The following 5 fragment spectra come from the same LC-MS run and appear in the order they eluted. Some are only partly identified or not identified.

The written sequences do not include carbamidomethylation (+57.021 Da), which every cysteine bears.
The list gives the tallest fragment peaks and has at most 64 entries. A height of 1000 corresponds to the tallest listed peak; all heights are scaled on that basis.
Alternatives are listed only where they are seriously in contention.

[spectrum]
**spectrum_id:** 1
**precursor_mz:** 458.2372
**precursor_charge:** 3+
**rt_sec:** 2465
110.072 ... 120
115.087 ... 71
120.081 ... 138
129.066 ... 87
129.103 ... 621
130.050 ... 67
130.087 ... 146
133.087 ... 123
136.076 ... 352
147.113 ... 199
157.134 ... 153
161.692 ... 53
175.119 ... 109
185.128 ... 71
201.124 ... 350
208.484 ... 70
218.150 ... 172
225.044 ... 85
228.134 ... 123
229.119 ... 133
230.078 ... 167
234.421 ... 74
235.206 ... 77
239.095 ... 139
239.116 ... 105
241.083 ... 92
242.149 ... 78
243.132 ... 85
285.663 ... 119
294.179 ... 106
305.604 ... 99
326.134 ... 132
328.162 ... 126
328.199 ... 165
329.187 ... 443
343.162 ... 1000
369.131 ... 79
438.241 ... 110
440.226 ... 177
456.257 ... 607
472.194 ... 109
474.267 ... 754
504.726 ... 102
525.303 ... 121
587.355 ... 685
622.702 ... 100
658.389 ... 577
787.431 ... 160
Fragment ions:
* 147.113 = y1
* 218.150 = y2
* 474.267 = y4
* 587.355 = y5
* 294.179 = y5++
* 658.389 = y6
* 787.431 = y7
* 229.119 = b2
* 129.103 = y1-H2O
* 130.087 = y1-NH3
* 328.199 = y3-H2O
* 456.257 = y4-H2O
* 285.663 = y5-NH3++
* 326.134 = b3-H2O
* 201.124 = a2
* 157.134 = AL-CO internal
* 185.128 = AL internal
* 242.149 = LQ internal
* 243.132 = LE internal
* 328.162 = QQA internal
Peptide matches:
1) LN(+0.98)DLEEALQQAK [95%]
Mass error: +1.2 ppm | Intensity explained: 55% | Bond coverage: 7 of 11 | Species: Homo sapiens | Measured neutral mass: 1371.690 Da | Stretches of unproven order: L1-N2, D3-E5

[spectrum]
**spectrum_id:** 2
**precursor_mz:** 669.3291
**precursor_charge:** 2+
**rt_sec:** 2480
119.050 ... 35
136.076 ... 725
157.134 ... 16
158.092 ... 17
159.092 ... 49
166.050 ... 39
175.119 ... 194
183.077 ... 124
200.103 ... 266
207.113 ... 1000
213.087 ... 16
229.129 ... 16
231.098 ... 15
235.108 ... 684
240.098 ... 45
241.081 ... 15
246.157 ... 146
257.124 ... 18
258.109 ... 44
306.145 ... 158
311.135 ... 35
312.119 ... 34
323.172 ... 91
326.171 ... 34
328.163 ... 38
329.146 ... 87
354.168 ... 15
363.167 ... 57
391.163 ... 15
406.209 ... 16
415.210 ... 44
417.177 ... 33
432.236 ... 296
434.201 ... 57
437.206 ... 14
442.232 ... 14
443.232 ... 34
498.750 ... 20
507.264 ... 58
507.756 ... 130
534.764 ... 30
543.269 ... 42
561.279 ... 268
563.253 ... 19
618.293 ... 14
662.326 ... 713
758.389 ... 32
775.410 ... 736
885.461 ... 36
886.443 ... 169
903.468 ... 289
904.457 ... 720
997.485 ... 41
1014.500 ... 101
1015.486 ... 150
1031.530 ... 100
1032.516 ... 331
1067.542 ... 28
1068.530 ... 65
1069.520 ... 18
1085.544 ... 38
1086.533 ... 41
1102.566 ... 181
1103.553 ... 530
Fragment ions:
* 175.119 = y1
* 246.157 = y2
* 432.236 = y3
* 561.279 = y4
* 662.326 = y5
* 775.410 = y6
* 904.457 = y7
* 1032.516 = y8
* 1103.553 = y9
* 235.108 = b2
* 306.145 = b3
* 434.201 = b4
* 158.092 = y1-NH3
* 229.129 = y2-NH3
* 415.210 = y3-NH3
* 543.269 = y4-H2O
* 758.389 = y6-NH3
* 886.443 = y7-H2O
* 1014.500 = y8-H2O
* 1015.486 = y8-NH3
* 507.756 = y8-H2O++
* 1085.544 = y9-H2O
* 417.177 = b4-NH3
* 207.113 = a2
* 406.209 = a4
* 200.103 = AQ internal
* 213.087 = TE-H2O internal
* 231.098 = TE internal
* 258.109 = QQ(+0.98) internal
* 329.146 = AQQ(+0.98) internal
* 363.167 = YAQ internal
* 442.232 = AQQ(+0.98)L internal
* 136.076 = immonium Y
* 159.092 = immonium W
Peptide matches:
1) AYAQQ(+0.98)LTEWAR [80%]
2) AYAQ(+0.98)QLTEWAR [20%]
Species: Homo sapiens | Measured neutral mass: 1336.644 Da

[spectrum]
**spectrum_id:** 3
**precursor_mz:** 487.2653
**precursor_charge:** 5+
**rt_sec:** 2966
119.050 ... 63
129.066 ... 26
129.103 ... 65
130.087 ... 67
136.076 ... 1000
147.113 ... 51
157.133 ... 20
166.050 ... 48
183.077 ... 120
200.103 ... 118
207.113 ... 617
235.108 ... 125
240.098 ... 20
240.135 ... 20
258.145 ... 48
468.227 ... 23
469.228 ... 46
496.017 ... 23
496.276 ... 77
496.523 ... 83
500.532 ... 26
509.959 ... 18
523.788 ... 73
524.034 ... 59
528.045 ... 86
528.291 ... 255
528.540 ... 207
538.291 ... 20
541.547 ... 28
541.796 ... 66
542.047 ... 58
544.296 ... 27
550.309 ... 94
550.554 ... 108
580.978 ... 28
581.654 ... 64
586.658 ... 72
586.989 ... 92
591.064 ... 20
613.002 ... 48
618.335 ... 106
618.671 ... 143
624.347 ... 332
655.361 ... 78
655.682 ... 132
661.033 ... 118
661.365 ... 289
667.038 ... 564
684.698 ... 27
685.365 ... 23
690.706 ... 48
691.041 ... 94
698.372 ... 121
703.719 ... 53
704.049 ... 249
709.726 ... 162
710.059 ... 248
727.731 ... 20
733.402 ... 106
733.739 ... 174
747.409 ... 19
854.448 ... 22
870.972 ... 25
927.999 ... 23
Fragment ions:
* 147.113 = y1
* 509.959 = y11+++
* 586.658 = y13+++
* 624.347 = y14+++
* 667.038 = y15+++
* 709.726 = y16+++
* 733.402 = y17+++
* 235.108 = b2
* 129.103 = y1-H2O
* 130.087 = y1-NH3
* 258.145 = y2-H2O
* 870.972 = y13-NH3++
* 207.113 = a2
* 200.103 = AQ internal
* 136.076 = immonium Y
* 586.989 = y13+++ isotope
* 710.059 = y16+++ isotope
* 733.739 = y17+++ isotope
Peptide matches:
1) AYAQQLTEWARRWRQLVEK [90%]
Mass error: +1.2 ppm | Intensity explained: 53% | Bond coverage: 7 of 18 | Species: Homo sapiens | Measured neutral mass: 2431.290 Da | Stretches of unproven order: A1-Y2, T7-E8, W9-E18

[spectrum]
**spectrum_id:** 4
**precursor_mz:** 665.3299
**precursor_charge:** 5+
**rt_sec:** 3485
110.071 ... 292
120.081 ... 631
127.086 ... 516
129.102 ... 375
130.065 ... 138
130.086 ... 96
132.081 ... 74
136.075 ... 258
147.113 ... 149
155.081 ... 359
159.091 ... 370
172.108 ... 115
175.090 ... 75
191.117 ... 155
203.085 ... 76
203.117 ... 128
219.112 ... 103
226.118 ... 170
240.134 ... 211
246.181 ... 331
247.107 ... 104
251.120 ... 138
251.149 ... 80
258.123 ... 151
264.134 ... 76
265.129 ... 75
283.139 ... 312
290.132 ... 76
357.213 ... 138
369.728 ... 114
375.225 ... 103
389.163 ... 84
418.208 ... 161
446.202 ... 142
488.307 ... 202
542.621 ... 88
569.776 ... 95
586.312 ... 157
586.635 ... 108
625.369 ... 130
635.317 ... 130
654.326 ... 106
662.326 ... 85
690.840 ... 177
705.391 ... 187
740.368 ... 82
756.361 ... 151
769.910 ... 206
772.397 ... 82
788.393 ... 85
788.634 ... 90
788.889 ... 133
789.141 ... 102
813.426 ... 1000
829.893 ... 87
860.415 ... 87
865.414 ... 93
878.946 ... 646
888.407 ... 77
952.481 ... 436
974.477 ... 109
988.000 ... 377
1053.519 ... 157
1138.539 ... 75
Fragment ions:
* 147.113 = y1
* 246.181 = y2
* 375.225 = y3
* 488.307 = y4
* 625.369 = y5
* 369.728 = y6++
* 705.391 = y12++
* 769.910 = y13++
* 813.426 = y14++
* 542.621 = y14+++
* 878.946 = y15++
* 952.481 = y16++
* 635.317 = y16+++
* 988.000 = y17++
* 1053.519 = y18++
* 788.393 = y20+++
* 155.081 = b2
* 283.139 = b3
* 446.202 = b4
* 129.102 = y1-H2O
* 130.086 = y1-NH3
* 357.213 = y3-H2O
* 265.129 = b3-H2O
* 127.086 = a2
* 418.208 = a4
* 175.090 = MA-CO internal
* 191.117 = AF-CO internal
* 203.085 = MA internal
* 219.112 = AF internal
* 226.118 = PQ internal
* 251.149 = LH internal
* 258.123 = AW internal
* 389.163 = AWM internal
* 110.071 = immonium H
* 120.081 = immonium F
* 136.075 = immonium Y
* 159.091 = immonium W
Peptide matches:
1) GPQYGTVEKAWMAFMSEAERVSELHLEVK [99%]
Mass error: -0.9 ppm | Intensity explained: 75% | Bond coverage: 17 of 28 | Species: Homo sapiens | Measured neutral mass: 3321.613 Da | Stretches of unproven order: G1-P2, G5-K9, A10-W11, A18-E23

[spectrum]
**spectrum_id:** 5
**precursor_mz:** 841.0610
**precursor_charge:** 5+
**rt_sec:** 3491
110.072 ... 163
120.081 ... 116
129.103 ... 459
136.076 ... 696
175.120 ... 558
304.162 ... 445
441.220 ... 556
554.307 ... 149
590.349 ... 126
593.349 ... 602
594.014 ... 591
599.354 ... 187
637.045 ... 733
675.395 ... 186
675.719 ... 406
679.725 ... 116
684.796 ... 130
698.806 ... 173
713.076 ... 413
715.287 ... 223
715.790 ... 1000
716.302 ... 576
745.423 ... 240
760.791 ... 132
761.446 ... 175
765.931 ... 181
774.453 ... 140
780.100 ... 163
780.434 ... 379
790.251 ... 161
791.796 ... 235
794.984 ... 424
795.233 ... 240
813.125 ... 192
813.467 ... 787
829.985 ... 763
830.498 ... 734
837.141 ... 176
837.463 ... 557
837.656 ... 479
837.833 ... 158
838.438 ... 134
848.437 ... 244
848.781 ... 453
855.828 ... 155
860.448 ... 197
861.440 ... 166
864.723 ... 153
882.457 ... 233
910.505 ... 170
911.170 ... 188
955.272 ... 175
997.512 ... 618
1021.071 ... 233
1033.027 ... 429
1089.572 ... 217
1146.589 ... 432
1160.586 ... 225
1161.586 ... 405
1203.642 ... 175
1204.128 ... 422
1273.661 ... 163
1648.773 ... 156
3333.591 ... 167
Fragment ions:
* 175.120 = y1
* 745.423 = y6
* 860.448 = y7
* 997.512 = y8
* 1160.586 = y9
* 1273.661 = y10
* 882.457 = y15++
* 1033.027 = y18++
* 1089.572 = y19++
* 1203.642 = y21++
* 848.437 = y22+++
* 765.931 = b12++
* 829.985 = b13++
* 599.354 = b14+++
* 637.045 = b15+++
* 675.395 = b16+++
* 713.076 = b17+++
* 780.434 = b19+++
* 813.467 = b20+++
* 837.141 = b21+++
* 910.505 = b23+++
* 838.438 = y14-NH3++
* 837.463 = precursor-H2O^5
* 837.656 = precursor-NH3^5
* 110.072 = immonium H
* 120.081 = immonium F
* 136.076 = immonium Y
Peptide matches:
1) LRFFREVLLEVQKHLDLSN(+0.98)VAGYKAIYHDLEQSIR [45%]
2) LRFFREVLLEVQKHLDLSNVAGYKAIYHDLEQSIR isolated at M+1 [45%]
Species: Homo sapiens | Measured neutral mass: 4200.269 Da

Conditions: Organism(s): Homo sapiens. The sample was digested using trypsin. The method of fragmentation was HCD.